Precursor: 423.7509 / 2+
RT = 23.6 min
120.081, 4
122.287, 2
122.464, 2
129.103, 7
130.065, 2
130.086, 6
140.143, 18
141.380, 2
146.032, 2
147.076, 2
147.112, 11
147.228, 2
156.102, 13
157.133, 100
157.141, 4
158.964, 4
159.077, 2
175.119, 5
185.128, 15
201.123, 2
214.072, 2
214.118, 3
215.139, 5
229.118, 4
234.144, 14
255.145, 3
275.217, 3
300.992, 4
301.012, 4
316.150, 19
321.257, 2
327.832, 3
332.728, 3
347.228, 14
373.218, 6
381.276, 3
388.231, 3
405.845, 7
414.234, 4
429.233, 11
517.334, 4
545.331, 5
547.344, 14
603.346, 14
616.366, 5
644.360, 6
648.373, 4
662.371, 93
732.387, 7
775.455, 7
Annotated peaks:
157.133	a2
662.371	y5
316.150	int(DK[Lactyl])
185.128	b2
234.144	y2
347.228	y3
547.344	y4
147.112	y1
429.233	int(IDK[Lactyl])
775.455	y6
129.103	y1-H2O
130.086	y1-NH3
644.360	y5-H2O
229.118	int(ID)
388.231	y6^2
201.123	int(LS)
Likeliest peptide: AIDK[Lactyl]LSK
Certainty: 70%
Lower-ranked matches: ALDSILSK, probability 5%
Another sequence also explains some of the peaks.
Observed mass: 845.487 Da

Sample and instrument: The sample derives from Frankliniella sp. BIOUG14947-G11. Sample details: material: whole insect; extract: anti-lactyllysine immunoaffinity enrichment. Proteins were cut into peptides with trypsin. Instrument and fragmentation method: Q Exactive HF, HCD.